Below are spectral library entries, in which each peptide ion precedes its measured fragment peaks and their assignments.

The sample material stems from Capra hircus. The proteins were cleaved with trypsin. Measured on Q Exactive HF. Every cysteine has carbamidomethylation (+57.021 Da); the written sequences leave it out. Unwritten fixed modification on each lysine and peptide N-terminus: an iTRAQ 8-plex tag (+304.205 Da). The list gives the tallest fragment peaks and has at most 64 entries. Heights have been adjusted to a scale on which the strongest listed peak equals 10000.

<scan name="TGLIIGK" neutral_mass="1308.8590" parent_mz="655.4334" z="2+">
<mz>101.071 102.055 110.071 129.066 139.087 141.092 143.108 145.100 147.109 149.116 157.097 159.104 163.111 165.118 171.116 190.152 201.183 203.184 205.190 219.113 219.192 221.194 223.201 227.413 227.442 233.165 240.098 243.134 245.097 247.108 272.161 305.208 333.167 343.165 358.178 360.193 362.226 388.241 406.259 445.269 451.313 463.278 508.336 548.366 558.353 565.360 576.363 621.421 661.448 671.434 675.392 676.387 689.445 734.499 802.529 804.441 859.553 904.613 1005.658 1089.653 1091.669 1145.739 1149.753 1163.764</mz>
<intensity>714 648 701 861 1235 2614 1173 2874 4843 1044 734 1927 1951 739 641 633 8018 7881 3089 961 4243 4899 2086 820 672 648 1026 774 754 8006 908 2828 1303 769 608 792 1427 2392 1475 1275 3979 4481 4911 3792 1027 1731 10000 3228 1669 904 741 1007 6338 1795 2272 908 801 1754 4997 701 751 727 997 921</intensity>
<annotation>"" "" "" "" "" "" "" "" "" "" "" "" "" "" "" "" "" "" "" "" "" "" "" "" "" "" "" "" "" "" "" "" "" "" "" "" "" "" "b1" "b2-H2O" "y1" "b2" "y2" "a3" "b3-H2O" "" "b3" "y3" "a4" "b4-H2O" "" "" "b4" "y4" "b5" "" "b6" "y6" "" "" "" "" "" ""</annotation>
</scan>
Match confidence: 99%

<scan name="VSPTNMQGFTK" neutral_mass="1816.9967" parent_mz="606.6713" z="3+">
<mz>101.071 104.053 110.071 129.103 136.075 139.087 141.092 141.105 143.109 145.101 147.109 149.074 149.116 157.097 159.104 163.097 163.112 168.076 170.093 171.112 175.119 177.102 181.097 186.089 187.145 201.182 203.184 205.191 213.115 216.099 218.096 219.192 221.194 223.202 246.092 260.108 268.130 295.141 305.209 313.149 376.282 393.226 400.181 403.275 404.277 444.191 451.314 461.302 463.312 467.752 473.299 491.310 552.363 671.403 689.410 699.428 756.453 775.458 785.430 803.451 829.471 867.491 884.510 934.491</mz>
<intensity>2920 7095 2078 667 546 1104 2335 619 781 1663 3010 547 1384 1083 867 486 958 560 726 612 1075 873 1288 622 513 4312 3682 1938 483 499 539 3274 2323 1045 548 505 839 626 2737 1260 941 698 667 806 10000 688 6060 690 701 595 4238 9224 4551 2223 2041 1234 3765 906 1097 7798 610 1058 697 938</intensity>
<annotation>"immonium Q" "immonium M" "" "" "" "" "" "" "" "" "" "" "" "" "" "" "" "" "" "" "" "" "" "" "" "" "" "" "" "" "" "" "" "" "" "" "" "" "tag ion" "internal-PTN" "a1" "" "internal-SPTN" "" "b1" "internal-PTNM" "y1" "" "a2" "" "b2-H2O" "b2" "y2" "b4-H2O" "b4" "y3" "y4" "a5" "" "b5" "" "" "y5" "b6"</annotation>
</scan>
Match confidence: 99%

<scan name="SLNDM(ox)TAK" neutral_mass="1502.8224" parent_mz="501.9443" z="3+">
<mz>110.071 127.086 129.102 130.087 139.086 141.091 141.103 143.107 145.100 147.109 149.117 153.108 155.082 157.097 159.103 163.111 173.129 175.119 182.044 199.071 201.124 201.182 203.183 205.190 215.121 219.192 221.194 223.201 230.077 230.164 261.680 263.071 302.163 305.208 323.222 326.136 343.163 344.715 346.107 362.231 364.247 367.700 373.231 374.230 392.240 428.227 436.742 437.233 440.277 442.225 451.314 459.318 477.330 487.312 505.324 521.349 522.351 591.371 619.367 623.398 716.387 717.365 734.393 835.442</mz>
<intensity>1687 983 693 569 1560 1574 672 743 2209 3334 1332 2068 893 989 1307 1021 844 507 1580 500 563 4884 4257 2255 492 4174 3140 1777 1222 707 496 1253 527 2572 496 535 514 659 496 727 653 1035 540 6020 8032 955 764 521 614 594 10000 578 1540 1673 3293 553 6729 582 3911 2016 687 1390 7361 674</intensity>
<annotation>"" "" "" "" "" "" "" "" "" "" "" "" "" "" "" "" "" "" "" "" "" "" "" "" "" "" "" "" "internal-ND" "" "y2++" "" "" "tag ion" "" "" "" "" "" "" "a1" "" "" "" "b1" "" "" "" "" "" "y1" "" "a2" "b2-H2O" "b2" "" "y2" "a3" "b3" "y3" "b4-H2O" "b4-NH3" "b4" ""</annotation>
</scan>
Match confidence: 99%

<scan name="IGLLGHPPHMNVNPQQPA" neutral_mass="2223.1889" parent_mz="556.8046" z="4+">
<mz>101.071 104.053 110.071 127.087 141.093 146.616 147.110 153.108 171.003 187.108 191.106 201.181 203.184 205.191 209.091 219.192 221.194 226.119 227.409 227.434 235.121 305.210 418.291 448.287 451.313 475.315 491.278 491.609 508.336 548.365 562.324 577.256 588.399 600.365 613.871 678.148 701.481 736.404 758.504 790.363 895.569</mz>
<intensity>3125 999 5059 772 746 757 1378 1743 743 10000 1790 1255 923 1147 1133 1176 1688 2188 930 1321 723 1555 2437 1481 2766 2256 1417 1904 1240 1078 1016 1613 1926 1192 2847 1033 997 1114 1764 1609 1392</intensity>
<annotation>"immonium Q" "immonium M" "immonium H" "" "" "" "" "" "" "y2" "" "" "" "" "" "" "" "internal-PQ" "" "" "" "tag ion" "b1" "b6++" "" "b2" "b11+++" "b11+++ isotope" "" "" "b13+++" "internal-PPHMN" "b3" "" "b9++" "" "b4" "b11++" "b5" "" "b6"</annotation>
</scan>
Match confidence: 99%